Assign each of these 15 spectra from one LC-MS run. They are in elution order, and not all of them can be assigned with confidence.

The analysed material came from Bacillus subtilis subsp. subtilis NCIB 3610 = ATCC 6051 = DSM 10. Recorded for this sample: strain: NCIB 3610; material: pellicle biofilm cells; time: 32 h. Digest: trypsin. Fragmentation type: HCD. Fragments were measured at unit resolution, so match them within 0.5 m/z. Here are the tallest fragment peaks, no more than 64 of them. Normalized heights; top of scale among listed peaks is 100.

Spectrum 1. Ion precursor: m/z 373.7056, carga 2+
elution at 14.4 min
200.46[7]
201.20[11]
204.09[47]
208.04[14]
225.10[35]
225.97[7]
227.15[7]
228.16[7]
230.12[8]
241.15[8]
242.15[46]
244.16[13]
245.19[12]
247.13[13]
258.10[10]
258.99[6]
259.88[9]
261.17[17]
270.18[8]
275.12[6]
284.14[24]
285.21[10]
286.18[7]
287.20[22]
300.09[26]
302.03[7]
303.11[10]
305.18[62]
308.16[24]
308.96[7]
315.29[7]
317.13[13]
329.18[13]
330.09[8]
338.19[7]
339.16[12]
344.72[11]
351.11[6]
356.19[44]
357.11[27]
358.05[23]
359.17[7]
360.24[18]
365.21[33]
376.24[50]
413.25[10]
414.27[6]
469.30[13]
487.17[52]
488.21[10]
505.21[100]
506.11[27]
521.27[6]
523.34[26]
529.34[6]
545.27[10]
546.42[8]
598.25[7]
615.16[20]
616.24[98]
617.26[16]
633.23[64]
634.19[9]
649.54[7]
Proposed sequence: LQEATGK, 0.90
What each peak is: y2 (204.09), b2-NH3 (225.10), b2 (242.15), y3 (305.18), y6 2+ (317.13), y4 (376.24), y5 (505.21), y5 isotope (506.11), y6 (633.23), y6 isotope (634.19)

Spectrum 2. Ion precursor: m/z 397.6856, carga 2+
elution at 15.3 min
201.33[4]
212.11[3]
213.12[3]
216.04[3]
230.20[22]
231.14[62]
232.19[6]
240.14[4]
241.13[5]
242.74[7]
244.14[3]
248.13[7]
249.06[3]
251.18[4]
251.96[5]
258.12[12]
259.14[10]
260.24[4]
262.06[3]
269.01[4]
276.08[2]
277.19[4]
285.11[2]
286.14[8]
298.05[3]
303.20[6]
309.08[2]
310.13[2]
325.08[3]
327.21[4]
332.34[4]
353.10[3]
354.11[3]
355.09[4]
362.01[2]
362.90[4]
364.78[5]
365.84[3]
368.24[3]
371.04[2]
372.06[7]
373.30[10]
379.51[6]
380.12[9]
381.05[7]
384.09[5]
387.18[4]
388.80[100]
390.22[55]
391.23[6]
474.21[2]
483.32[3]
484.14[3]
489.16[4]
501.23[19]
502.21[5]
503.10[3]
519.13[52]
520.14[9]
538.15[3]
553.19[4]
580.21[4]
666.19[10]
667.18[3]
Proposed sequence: unidentified

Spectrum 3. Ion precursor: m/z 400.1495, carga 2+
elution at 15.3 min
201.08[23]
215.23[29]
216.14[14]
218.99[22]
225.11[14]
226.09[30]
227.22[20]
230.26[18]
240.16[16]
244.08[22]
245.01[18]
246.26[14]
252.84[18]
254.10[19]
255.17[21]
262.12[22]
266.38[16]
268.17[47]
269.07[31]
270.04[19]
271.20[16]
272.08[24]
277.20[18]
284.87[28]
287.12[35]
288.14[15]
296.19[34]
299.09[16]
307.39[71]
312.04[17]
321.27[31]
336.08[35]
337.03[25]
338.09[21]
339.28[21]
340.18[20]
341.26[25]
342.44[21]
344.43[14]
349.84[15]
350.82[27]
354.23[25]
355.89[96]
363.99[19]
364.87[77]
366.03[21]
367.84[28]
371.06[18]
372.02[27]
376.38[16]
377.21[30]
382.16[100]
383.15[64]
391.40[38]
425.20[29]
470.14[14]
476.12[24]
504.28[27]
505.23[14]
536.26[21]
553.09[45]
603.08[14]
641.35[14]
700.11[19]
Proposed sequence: no reliable match

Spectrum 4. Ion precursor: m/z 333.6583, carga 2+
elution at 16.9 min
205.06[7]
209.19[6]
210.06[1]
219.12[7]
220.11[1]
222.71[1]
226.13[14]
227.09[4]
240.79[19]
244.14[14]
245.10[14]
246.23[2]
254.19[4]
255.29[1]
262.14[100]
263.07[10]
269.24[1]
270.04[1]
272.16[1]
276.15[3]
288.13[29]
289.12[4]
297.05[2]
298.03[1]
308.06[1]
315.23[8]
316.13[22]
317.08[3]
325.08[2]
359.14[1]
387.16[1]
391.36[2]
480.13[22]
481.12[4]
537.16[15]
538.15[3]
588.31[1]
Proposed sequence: none found

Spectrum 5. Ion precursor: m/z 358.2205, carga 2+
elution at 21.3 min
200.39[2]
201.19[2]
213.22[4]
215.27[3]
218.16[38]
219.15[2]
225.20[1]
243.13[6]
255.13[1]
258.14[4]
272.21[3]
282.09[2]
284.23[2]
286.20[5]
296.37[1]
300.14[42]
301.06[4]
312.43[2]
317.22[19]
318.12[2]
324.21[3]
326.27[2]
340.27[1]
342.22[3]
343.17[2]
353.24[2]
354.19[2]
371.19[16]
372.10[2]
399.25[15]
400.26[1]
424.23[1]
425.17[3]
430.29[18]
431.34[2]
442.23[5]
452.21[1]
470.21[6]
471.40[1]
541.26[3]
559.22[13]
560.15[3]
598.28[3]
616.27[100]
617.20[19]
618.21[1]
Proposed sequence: VGELVAK, 0.85
What each peak is: y2 (218.16), a3 (258.14), b3 (286.20), y3 (317.22), a4 (371.19), b4 (399.25), b4 isotope (400.26), y4 (430.29), y4 isotope (431.34), y5 (559.22), y5 isotope (560.15), y6-H2O (598.28), y6 (616.27), y6 isotope (617.20)

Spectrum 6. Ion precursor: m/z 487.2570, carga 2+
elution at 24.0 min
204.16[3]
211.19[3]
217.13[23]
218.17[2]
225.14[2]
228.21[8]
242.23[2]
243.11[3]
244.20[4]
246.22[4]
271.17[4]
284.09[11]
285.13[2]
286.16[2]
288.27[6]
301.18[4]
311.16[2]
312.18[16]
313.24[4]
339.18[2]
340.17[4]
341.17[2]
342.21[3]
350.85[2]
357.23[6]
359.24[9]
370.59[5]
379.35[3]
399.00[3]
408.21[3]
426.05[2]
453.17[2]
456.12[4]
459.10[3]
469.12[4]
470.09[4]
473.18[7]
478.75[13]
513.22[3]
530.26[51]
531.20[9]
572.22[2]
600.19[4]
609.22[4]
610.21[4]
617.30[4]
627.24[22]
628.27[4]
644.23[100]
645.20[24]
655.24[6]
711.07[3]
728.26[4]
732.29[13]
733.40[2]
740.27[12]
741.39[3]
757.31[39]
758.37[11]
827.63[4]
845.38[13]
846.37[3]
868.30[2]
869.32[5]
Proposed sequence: DTLNGNALR, 0.98
What each peak is: b2 (217.13), y2-NH3 (271.17), y2 (288.27), b3-H2O (312.18), y3-NH3 (342.21), y3 (359.24), y5-NH3 (513.22), y5 (530.26), y5 isotope (531.20), y6-NH3 (627.24), y6-NH3 isotope (628.27), y6 (644.23), y6 isotope (645.20), y7-NH3 (740.27), y7-NH3 isotope (741.39), y7 (757.31), y7 isotope (758.37)

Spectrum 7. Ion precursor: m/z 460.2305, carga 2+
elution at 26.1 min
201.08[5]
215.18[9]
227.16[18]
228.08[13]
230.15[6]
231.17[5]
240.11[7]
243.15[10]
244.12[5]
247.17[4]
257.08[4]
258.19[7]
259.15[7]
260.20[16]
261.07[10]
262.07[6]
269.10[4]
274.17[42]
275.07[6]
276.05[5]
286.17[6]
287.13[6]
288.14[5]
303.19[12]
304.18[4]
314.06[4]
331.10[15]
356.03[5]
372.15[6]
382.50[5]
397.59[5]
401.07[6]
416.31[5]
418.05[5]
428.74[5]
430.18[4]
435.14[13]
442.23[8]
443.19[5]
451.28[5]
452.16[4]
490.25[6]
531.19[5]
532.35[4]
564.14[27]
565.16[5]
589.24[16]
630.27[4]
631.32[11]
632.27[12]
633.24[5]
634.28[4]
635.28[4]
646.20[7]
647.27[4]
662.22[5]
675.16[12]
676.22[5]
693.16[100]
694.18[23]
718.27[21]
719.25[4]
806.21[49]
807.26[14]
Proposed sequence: ILEEMER, 0.85
What each peak is: b2 (227.16), b3 (356.03), y3-NH3 (418.05), y3 (435.14), y4 (564.14), y4 isotope (565.16), y5-H2O (675.16), y5 (693.16), y5 isotope (694.18), y6 (806.21), y6 isotope (807.26)

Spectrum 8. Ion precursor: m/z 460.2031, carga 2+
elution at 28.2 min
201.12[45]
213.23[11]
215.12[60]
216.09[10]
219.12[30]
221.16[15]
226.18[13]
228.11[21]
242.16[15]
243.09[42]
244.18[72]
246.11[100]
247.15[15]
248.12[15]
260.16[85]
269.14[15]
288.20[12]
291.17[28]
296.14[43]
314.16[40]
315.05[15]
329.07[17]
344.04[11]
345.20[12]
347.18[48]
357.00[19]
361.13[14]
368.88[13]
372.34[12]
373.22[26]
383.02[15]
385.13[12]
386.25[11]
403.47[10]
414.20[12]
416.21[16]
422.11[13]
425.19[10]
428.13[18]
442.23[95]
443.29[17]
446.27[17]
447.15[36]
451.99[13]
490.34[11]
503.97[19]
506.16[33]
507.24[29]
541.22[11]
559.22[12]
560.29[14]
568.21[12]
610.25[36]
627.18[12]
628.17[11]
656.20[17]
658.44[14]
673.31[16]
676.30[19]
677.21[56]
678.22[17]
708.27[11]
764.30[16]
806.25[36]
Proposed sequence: not identified

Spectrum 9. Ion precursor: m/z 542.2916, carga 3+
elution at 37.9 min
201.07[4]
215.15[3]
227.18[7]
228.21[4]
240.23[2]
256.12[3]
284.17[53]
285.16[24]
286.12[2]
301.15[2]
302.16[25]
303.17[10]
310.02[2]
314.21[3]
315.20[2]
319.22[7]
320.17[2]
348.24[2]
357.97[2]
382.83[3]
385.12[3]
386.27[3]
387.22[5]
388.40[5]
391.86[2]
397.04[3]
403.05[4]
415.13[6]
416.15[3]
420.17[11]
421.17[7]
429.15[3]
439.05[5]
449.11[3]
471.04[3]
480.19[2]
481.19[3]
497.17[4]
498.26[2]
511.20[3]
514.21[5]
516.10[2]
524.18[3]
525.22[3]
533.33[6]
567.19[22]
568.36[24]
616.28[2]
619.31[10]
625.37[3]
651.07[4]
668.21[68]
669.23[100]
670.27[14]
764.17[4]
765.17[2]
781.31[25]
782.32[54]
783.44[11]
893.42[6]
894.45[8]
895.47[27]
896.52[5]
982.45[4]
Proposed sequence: no peptide assigned

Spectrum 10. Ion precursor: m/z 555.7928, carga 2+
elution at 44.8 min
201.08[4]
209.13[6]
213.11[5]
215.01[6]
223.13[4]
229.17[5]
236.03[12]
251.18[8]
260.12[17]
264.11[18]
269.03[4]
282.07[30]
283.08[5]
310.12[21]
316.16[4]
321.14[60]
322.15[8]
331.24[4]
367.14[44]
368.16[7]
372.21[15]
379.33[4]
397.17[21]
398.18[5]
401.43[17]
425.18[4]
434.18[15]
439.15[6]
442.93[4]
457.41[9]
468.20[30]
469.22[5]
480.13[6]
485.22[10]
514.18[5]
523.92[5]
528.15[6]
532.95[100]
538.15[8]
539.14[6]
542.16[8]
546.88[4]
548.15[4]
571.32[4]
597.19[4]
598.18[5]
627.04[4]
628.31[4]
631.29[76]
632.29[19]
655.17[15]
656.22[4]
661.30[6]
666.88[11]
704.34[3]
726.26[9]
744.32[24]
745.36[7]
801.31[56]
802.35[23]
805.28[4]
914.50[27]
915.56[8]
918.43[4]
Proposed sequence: no confident match

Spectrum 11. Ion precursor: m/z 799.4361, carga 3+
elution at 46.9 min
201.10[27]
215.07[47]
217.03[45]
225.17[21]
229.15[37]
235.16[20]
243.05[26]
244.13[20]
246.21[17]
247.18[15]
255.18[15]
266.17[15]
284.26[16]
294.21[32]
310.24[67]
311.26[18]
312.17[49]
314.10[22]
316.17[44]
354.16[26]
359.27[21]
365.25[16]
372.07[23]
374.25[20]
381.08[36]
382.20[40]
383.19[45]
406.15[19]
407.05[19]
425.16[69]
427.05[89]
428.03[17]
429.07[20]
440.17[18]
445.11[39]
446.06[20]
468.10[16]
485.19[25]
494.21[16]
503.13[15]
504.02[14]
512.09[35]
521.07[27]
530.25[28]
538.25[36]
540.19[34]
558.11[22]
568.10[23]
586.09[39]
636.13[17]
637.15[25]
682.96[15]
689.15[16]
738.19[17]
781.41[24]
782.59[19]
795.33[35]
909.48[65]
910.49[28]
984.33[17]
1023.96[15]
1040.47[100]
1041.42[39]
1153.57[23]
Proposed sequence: unassigned

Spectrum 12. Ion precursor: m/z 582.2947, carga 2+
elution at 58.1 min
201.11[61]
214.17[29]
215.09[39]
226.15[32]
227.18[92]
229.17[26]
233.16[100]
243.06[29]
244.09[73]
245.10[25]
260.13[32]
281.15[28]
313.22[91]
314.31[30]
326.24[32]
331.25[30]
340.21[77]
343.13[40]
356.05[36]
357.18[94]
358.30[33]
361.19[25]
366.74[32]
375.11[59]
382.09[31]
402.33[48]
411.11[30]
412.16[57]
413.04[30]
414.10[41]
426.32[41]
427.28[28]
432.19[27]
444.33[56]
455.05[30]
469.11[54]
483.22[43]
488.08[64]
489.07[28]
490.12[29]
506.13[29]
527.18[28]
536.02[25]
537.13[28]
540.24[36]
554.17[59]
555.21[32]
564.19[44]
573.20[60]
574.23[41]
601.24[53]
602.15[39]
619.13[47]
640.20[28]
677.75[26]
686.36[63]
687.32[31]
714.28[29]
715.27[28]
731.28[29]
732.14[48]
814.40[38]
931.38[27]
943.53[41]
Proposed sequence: unassigned

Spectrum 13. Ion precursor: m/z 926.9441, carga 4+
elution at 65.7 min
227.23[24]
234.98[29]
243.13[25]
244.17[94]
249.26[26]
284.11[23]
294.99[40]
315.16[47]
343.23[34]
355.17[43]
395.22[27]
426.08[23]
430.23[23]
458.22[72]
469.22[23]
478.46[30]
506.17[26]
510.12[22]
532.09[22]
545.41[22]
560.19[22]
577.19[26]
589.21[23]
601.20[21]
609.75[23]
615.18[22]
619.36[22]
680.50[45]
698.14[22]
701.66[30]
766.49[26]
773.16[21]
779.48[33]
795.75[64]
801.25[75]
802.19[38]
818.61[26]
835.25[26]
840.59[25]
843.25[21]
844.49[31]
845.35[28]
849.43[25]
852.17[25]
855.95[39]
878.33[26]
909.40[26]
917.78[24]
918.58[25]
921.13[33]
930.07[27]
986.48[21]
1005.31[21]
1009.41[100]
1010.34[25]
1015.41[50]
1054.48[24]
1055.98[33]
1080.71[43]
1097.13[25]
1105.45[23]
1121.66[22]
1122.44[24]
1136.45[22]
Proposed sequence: GADVYVTGDLYFHVAHDAMMLGLNVVDPGHYAEK, 0.90
What each peak is: b3 (244.17), b4 (343.23), b5 (506.17), y4 (510.12), y7 (801.25), y7 isotope (802.19), b9 (878.33), y9 (1015.41), y30 3+ (1121.66), b11-H2O (1136.45)

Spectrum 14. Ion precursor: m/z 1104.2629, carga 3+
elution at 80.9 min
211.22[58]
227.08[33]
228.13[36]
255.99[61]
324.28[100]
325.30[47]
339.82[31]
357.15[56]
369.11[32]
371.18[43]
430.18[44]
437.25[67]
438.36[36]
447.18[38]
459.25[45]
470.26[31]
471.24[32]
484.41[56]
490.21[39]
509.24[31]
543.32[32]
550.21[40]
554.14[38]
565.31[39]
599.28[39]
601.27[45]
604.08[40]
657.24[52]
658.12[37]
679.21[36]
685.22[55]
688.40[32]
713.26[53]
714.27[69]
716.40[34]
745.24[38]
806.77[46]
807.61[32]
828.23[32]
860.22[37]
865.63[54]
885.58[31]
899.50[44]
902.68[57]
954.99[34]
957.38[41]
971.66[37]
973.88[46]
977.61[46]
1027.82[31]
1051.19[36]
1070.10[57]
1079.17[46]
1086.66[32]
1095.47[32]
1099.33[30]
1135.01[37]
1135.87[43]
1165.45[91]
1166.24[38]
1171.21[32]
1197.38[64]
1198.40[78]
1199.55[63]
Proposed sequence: unidentified

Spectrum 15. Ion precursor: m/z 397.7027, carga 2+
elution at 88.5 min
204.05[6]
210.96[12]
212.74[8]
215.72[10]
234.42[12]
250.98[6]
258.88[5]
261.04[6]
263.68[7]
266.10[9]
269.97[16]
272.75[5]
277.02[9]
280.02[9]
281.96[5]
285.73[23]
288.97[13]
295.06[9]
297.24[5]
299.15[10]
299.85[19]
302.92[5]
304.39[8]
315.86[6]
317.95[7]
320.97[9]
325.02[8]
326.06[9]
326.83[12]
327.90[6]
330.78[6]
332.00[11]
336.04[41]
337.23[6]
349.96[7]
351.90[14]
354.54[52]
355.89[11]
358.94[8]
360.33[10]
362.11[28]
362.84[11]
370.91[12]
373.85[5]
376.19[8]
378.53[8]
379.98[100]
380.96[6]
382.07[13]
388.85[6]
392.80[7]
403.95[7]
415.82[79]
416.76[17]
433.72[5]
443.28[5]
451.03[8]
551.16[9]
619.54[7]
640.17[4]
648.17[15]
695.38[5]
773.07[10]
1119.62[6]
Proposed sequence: not identified